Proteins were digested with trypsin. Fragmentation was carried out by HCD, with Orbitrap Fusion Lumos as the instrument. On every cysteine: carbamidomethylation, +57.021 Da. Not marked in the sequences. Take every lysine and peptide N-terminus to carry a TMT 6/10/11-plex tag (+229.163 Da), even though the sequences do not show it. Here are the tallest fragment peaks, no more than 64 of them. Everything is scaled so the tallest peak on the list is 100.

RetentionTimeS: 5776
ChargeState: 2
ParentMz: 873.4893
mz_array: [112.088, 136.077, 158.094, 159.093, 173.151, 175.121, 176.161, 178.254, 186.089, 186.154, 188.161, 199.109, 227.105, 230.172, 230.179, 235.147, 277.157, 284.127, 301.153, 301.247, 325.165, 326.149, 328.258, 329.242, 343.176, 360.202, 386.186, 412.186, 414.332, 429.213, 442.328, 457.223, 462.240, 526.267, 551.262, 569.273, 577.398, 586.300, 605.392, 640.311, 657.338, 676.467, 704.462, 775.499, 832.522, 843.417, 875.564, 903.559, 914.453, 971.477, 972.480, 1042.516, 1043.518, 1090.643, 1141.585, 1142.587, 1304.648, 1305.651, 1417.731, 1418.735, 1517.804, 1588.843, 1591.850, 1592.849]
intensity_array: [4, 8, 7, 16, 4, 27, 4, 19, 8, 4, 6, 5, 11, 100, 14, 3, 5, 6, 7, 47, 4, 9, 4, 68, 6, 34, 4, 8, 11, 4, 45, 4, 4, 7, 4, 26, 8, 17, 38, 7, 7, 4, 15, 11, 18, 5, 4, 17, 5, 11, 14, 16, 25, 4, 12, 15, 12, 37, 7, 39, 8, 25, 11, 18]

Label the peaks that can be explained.
mz,ion
175.121,y1
360.202,y3
586.300,y5
657.338,y6
843.417,y7
914.453,y8
971.477,y9
1042.516,y10
1141.585,y11
1304.648,y12
1417.731,y13
329.242,b1
442.328,b2
605.392,b3
704.462,b4
775.499,b5
832.522,b6
903.559,b7
158.094,y1-17
343.176,y3-17
569.273,y5-17
640.311,y6-17
301.247,a1
414.332,a2
577.398,a3
676.467,a4
875.564,a7
186.089,GQ internal
199.109,PE-28 internal
227.105,PE internal
277.157,IY internal
284.127,PEG internal
386.186,AGAW internal
412.186,PEGQ internal
112.088,immonium R-17
136.077,immonium Y
159.093,immonium W
230.172,intact tag
1142.587,y11 13C

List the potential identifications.
VIYVAGAWAPEGQR
Probability: 99%

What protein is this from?
CoA-binding domain protein (Dhaf_3087, B8G049), residues 239 to 252.

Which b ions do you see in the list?
b1, b2, b3, b4, b5, b6 and b7.